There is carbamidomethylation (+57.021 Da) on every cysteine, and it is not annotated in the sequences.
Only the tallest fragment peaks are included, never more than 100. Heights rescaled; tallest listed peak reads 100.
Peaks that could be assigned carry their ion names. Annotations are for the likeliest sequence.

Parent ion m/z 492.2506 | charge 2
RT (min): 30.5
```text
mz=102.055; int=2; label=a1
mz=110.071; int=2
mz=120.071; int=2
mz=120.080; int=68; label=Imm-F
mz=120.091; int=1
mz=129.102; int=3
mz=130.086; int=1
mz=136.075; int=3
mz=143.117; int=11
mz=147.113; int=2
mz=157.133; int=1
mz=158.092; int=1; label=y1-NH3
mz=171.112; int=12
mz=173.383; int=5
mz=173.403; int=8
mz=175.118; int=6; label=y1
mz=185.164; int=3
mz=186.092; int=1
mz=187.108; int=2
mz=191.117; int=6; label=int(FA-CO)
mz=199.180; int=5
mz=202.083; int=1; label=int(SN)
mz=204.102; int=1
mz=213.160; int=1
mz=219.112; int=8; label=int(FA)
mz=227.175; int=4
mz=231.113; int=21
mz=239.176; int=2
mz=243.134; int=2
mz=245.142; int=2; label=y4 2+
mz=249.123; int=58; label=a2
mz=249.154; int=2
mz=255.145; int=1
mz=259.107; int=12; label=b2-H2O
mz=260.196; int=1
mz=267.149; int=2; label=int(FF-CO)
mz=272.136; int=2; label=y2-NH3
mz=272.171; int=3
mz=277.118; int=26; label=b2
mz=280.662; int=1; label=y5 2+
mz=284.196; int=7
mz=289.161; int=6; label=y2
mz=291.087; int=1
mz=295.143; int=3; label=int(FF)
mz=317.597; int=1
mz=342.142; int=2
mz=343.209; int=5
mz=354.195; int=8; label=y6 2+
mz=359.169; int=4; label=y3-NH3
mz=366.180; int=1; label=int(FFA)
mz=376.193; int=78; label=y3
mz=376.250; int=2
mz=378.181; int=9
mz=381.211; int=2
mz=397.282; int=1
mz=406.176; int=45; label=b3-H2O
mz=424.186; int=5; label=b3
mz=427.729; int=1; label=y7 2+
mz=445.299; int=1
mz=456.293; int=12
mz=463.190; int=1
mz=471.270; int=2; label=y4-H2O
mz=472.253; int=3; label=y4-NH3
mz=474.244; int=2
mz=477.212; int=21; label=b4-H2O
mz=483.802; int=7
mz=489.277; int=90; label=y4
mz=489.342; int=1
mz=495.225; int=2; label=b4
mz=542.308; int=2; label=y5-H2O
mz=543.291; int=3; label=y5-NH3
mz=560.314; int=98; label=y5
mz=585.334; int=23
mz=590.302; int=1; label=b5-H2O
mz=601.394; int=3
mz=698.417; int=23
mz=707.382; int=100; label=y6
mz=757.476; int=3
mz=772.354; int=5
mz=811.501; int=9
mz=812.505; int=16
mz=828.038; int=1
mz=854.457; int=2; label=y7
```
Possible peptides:
  EFFALSNR (confident)
Mods: none; Molecular formula: C45H66N12O13; Monoisotopic mass: 982.4872 Da; Precursor error: -0.6 ppm; Share of listed intensity explained: 74%; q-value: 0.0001; Protein: Helix-turn-helix domain protein (FEAC_22890, A0A0D8FUR1); Precursor neutral mass: 982.487 Da

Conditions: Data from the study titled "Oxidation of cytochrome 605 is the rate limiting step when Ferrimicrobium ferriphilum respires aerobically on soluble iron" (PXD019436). The specimen is from Ferrimicrobium acidiphilum DSM 19497. Sample conditions: run type: fraction series; strain: DSM 19497; material: cells; fraction: basic reverse phase fraction 10. The proteins underwent trypsin digestion. Data were collected with HCD fragmentation on Orbitrap Fusion.